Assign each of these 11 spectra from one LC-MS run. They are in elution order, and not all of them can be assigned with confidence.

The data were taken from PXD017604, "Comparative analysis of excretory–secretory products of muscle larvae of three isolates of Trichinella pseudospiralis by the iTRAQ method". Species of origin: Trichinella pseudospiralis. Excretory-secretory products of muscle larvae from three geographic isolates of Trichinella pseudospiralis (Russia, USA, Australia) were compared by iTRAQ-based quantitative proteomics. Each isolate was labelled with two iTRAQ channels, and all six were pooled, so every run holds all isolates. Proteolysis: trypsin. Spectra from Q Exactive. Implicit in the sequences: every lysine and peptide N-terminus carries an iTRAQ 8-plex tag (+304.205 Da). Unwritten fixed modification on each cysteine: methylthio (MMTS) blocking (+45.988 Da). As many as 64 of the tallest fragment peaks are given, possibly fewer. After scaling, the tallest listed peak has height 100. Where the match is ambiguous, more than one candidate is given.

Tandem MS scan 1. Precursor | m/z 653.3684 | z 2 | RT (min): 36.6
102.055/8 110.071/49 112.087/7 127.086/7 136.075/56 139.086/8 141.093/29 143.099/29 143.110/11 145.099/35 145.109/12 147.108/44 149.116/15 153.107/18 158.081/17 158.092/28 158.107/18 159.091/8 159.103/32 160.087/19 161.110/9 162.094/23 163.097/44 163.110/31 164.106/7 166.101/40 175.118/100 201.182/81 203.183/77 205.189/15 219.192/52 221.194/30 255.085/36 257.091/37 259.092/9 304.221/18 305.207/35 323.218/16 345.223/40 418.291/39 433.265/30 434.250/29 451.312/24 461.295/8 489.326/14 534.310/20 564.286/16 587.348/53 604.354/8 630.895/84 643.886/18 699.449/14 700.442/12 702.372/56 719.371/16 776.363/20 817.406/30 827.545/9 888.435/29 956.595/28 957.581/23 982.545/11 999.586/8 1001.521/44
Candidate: LAN[+0.9840]DLEGLR
How sure: almost certain, 99%
Alternatives: none in contention
Marked peaks: 102.055 immonium E; 112.087 immonium R-17; 158.092 y1-17; 175.118 y1; 345.223 y3; 418.291 b1; 489.326 b2; 587.348 y5; 604.354 b3; 702.372 y6; 719.371 b4; 817.406 y7; 888.435 y8; 1001.521 b7-17

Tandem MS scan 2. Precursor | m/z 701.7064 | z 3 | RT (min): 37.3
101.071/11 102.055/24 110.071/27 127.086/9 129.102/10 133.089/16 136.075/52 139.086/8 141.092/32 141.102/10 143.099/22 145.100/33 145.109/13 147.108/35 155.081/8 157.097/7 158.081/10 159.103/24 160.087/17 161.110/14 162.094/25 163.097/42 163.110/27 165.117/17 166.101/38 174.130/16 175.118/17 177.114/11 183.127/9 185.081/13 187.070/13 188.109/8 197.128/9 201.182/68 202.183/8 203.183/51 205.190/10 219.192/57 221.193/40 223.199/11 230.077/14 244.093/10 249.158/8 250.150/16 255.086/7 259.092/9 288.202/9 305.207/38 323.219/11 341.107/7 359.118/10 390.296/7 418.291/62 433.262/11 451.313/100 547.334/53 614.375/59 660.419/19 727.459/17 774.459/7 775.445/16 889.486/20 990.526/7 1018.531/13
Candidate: IEIN[+0.9840]NEN[+0.9840]GGELYK
How sure: about even, 60%
Alternatives: IEINN[+0.9840]EN[+0.9840]GGELYK [less likely, 35%]
The peaks do not settle the modification site.
Marked peaks (first sequence): 102.055 immonium E; 136.075 immonium Y; 230.077 internal N[+0.9840]GG; 244.093 internal GGE; 305.207 whole tag; 341.107 internal N[+0.9840]NE-18; 359.118 internal N[+0.9840]NE; 390.296 a1; 418.291 b1; 451.313 y1; 547.334 b2; 614.375 y2; 660.419 b3; 727.459 y3; 775.445 b4; 889.486 b5; 990.526 a6; 1018.531 b6

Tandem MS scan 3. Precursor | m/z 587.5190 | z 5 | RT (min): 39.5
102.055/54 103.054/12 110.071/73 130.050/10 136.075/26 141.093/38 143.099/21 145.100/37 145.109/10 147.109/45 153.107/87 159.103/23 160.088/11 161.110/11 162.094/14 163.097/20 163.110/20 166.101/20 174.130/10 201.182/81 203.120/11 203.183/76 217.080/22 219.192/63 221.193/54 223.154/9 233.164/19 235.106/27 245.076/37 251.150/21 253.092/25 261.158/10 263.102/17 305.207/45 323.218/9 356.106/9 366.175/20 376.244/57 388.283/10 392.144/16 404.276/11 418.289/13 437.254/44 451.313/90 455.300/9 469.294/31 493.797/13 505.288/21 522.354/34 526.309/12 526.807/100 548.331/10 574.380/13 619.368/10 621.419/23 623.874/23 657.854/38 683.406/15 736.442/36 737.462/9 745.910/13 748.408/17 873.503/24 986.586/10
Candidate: AEKDFDEN[+0.9840]EFILHDVAK
How sure: highly likely, 85%
Alternatives: AEKDFDENEFILHDVAK as its M+1 isotope [less likely, 15%]
The extra dalton could be deamidation or an isotope peak.
Marked peaks (first sequence): 102.055 immonium E; 110.071 immonium H; 366.175 internal LHD; 376.244 b1; 392.144 internal FDE; 437.254 y5^2; 451.313 y1; 469.294 b3^2; 493.797 y6^2; 505.288 b2; 522.354 y2; 526.807 b4^2; 621.419 y3; 623.874 y8^2; 657.854 b6^2; 736.442 y4; 745.910 y10^2; 873.503 y5; 986.586 y6

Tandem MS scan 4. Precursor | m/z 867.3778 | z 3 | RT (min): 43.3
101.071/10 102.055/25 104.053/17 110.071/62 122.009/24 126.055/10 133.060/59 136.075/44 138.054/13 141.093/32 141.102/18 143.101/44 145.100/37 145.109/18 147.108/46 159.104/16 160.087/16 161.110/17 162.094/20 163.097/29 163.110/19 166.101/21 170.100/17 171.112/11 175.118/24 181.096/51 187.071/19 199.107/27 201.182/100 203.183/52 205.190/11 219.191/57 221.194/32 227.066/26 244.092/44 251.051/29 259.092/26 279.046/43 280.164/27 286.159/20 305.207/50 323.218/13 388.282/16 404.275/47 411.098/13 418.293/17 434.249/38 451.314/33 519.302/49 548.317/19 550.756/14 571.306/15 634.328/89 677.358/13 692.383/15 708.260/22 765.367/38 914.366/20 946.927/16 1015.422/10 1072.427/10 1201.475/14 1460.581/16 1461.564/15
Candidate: VDDMCTGEGSDKPTVCEN
How sure: almost certain, 99%
Alternatives: none in contention
Marked peaks: 102.055 immonium E; 104.053 immonium M; 133.060 y1; 244.092 y2-18; 305.207 whole tag; 404.275 b1; 411.098 y3; 519.302 b2; 634.328 b3; 692.383 internal GSDK; 708.260 y6; 765.367 b4; 914.366 b5; 946.927 b12^2; 1015.422 b6; 1072.427 b7; 1201.475 b8

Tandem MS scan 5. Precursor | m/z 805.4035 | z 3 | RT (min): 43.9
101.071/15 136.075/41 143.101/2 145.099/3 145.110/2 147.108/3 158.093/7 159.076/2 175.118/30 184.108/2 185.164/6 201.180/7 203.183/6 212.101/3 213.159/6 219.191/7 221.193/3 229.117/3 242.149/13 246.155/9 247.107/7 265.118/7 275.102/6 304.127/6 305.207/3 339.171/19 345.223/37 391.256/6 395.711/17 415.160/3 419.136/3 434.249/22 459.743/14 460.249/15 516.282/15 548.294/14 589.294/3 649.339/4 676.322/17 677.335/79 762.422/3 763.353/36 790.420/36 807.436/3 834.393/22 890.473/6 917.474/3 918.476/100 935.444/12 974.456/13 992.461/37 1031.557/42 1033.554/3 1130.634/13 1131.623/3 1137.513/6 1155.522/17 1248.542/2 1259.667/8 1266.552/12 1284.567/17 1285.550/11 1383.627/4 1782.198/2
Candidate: ENELQLVEYGTASSEDVAR
How sure: almost certain, 99%
Alternatives: none in contention
Marked peaks: 101.071 immonium Q; 136.075 immonium Y; 158.093 y1-17; 159.076 internal GT; 175.118 y1; 185.164 internal LV-28; 213.159 internal LV; 229.117 internal VE; 242.149 internal LQ; 246.155 y2; 345.223 y3; 419.136 internal SSED; 434.249 b1; 460.249 y4; 548.294 b2; 589.294 y5; 649.339 a3; 676.322 y6; 677.335 b3; 762.422 a4; 763.353 y7; 790.420 b4; 834.393 y8; 918.476 b5; 935.444 y9; 974.456 y10-18; 992.461 y10; 1031.557 b6; 1130.634 b7; 1137.513 y11-18; 1155.522 y11; 1259.667 b8; 1266.552 y12-18; 1284.567 y12; 1383.627 y13

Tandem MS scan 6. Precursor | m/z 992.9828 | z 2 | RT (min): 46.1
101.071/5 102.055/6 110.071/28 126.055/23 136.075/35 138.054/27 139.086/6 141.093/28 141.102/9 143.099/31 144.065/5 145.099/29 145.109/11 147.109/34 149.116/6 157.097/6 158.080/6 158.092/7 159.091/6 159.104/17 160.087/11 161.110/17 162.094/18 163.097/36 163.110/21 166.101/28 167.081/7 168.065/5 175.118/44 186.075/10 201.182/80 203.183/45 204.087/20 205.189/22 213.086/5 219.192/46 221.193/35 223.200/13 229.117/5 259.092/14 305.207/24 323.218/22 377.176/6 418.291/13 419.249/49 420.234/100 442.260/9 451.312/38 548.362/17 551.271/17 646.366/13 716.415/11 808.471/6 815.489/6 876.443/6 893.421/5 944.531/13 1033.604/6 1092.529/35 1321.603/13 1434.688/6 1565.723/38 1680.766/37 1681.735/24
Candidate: N[+0.9840]MINDSETEINMLR
How sure: almost certain, 99%
Alternatives: none in contention
Marked peaks: 102.055 immonium E; 158.092 y1-17; 175.118 y1; 419.249 y3; 420.234 b1; 551.271 b2; 646.366 y5; 876.443 y7; 893.421 b5; 1092.529 y9; 1321.603 y11; 1434.688 y12; 1565.723 y13; 1680.766 b12-17

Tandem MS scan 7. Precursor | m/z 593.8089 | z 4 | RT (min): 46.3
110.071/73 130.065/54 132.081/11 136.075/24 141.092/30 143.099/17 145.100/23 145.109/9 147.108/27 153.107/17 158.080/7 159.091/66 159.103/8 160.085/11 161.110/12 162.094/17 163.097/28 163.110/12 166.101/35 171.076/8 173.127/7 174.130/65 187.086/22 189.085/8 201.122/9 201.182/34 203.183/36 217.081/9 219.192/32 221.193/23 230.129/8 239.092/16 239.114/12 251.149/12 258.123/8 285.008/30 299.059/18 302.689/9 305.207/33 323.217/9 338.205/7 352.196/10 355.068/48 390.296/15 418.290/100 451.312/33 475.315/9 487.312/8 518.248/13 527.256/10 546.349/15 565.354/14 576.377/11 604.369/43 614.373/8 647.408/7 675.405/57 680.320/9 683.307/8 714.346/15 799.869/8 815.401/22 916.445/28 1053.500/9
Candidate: IWAVTDN[+0.9840]TLHTTCGGK
How sure: highly likely, 90%
Alternatives: none in contention
Marked peaks: 110.071 immonium H; 159.091 immonium W; 305.207 whole tag; 352.196 internal TLH; 390.296 a1; 418.290 b1; 451.312 y1; 518.248 y7-18^2; 527.256 y7^2; 565.354 y3; 576.377 a2; 604.369 b2; 647.408 a3; 675.405 b3; 683.307 y10-17^2; 714.346 y4; 799.869 y12^2; 815.401 y5; 916.445 y6; 1053.500 y7

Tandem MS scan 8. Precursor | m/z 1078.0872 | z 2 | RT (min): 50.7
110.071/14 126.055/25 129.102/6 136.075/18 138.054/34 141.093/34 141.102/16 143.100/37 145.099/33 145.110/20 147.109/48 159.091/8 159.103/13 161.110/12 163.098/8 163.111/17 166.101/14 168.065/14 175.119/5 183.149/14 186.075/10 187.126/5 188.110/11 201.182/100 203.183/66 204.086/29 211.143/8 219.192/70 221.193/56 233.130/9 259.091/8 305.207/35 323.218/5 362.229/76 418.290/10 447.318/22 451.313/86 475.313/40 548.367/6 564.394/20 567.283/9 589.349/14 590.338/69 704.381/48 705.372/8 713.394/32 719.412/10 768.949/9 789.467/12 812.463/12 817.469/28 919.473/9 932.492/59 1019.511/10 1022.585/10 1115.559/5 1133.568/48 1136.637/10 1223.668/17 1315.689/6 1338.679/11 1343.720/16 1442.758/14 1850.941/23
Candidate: GIN[+0.9840]NLDSGGPLVCLK
How sure: more likely than not, 70%
Alternatives: GINN[+0.9840]LDSGGPLVCLK [less likely, 25%]
The peaks do not settle the modification site.
Marked peaks (first sequence): 183.149 internal PL-28; 211.143 internal PL; 305.207 whole tag; 362.229 b1; 447.318 a2; 451.313 y1; 475.313 b2; 564.394 y2; 590.338 b3; 704.381 b4; 713.394 y3; 789.467 a5; 812.463 y4; 817.469 b5; 932.492 b6; 1019.511 b7; 1022.585 y6; 1115.559 b9-18; 1133.568 b9; 1136.637 y8; 1223.668 y9; 1338.679 y10; 1343.720 b11; 1442.758 b12

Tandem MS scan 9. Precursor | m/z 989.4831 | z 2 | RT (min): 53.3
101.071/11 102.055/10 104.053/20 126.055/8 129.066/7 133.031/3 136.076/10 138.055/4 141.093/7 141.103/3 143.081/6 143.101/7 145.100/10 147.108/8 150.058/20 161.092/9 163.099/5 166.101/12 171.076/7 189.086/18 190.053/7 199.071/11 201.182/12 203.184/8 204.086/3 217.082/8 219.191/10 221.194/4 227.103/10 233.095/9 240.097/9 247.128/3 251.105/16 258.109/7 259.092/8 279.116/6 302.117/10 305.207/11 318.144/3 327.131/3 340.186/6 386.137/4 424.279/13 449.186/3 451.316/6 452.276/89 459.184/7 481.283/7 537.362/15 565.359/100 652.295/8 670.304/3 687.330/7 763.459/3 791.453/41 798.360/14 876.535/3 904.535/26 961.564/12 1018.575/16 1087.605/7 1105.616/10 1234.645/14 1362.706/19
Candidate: FLPELGGSEQMFSTM
How sure: almost certain, 99%
Alternatives: none in contention
Marked peaks: 101.071 immonium Q; 102.055 immonium E; 104.053 immonium M; 150.058 y1; 161.092 internal ST-28; 171.076 internal ST-18; 189.086 internal ST; 199.071 internal SE-18; 217.082 internal SE; 233.095 y2-18; 251.105 y2; 305.207 whole tag; 340.186 internal LPE; 424.279 a1; 452.276 b1; 537.362 a2; 565.359 b2; 763.459 a4; 791.453 b4; 876.535 a5; 904.535 b5; 961.564 b6; 1018.575 b7; 1087.605 b8-18; 1105.616 b8; 1234.645 b9; 1362.706 b10

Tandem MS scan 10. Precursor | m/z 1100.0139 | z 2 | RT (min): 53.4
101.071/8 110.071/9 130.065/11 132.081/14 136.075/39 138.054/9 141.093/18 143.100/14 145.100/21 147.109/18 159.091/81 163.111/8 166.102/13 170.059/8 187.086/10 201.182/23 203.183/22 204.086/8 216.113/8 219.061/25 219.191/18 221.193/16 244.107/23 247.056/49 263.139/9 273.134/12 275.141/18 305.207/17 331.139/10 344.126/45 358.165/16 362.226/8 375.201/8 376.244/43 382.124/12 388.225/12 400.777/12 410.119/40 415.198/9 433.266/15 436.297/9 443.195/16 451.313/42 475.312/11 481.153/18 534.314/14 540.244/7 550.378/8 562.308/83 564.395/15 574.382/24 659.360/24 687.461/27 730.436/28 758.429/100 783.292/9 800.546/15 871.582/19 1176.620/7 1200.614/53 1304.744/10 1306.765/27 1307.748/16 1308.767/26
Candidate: AGEPVPMDVPCYASGWGL
How sure: more likely than not, 70%
Alternatives: something unlisted [less likely, 30%]
Marked peaks: 136.075 immonium Y; 159.091 immonium W; 331.139 internal SGW; 344.126 internal PMD; 375.201 y3; 376.244 b1; 410.119 internal PCY; 433.266 b2; 443.195 internal VPMD; 481.153 internal PCYA; 534.314 a3; 540.244 internal PVPMD; 562.308 b3; 659.360 b4; 730.436 a5; 758.429 b5; 1200.614 b9

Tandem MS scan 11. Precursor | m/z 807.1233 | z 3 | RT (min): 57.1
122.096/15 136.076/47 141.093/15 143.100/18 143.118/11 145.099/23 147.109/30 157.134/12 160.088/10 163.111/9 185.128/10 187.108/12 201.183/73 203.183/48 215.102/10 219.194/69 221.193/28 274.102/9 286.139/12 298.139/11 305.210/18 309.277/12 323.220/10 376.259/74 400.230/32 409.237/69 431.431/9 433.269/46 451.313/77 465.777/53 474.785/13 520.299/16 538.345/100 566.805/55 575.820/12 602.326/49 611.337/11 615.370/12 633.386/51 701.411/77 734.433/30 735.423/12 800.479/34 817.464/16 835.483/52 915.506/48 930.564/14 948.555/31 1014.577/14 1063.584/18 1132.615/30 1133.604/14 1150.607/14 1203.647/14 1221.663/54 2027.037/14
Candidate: QSITTIN[+0.9840]SALAVDVYSK
How sure: almost certain, 99%
Alternatives: none in contention
Marked peaks: 136.076 immonium Y; 157.134 internal AL-28; 185.128 internal AL; 187.108 internal VD-28; 215.102 internal VD; 274.102 internal N[+0.9840]SA; 286.139 internal AVD; 305.210 whole tag; 433.269 b1; 451.313 y1; 520.299 b2; 538.345 y2; 615.370 b3-18; 633.386 b3; 701.411 y3; 734.433 b4; 800.479 y4; 817.464 b5-18; 835.483 b5; 915.506 y5; 930.564 b6-18; 948.555 b6; 1014.577 y6; 1063.584 b7; 1132.615 b8-18; 1133.604 b8-17; 1150.607 b8; 1203.647 b9-18; 1221.663 b9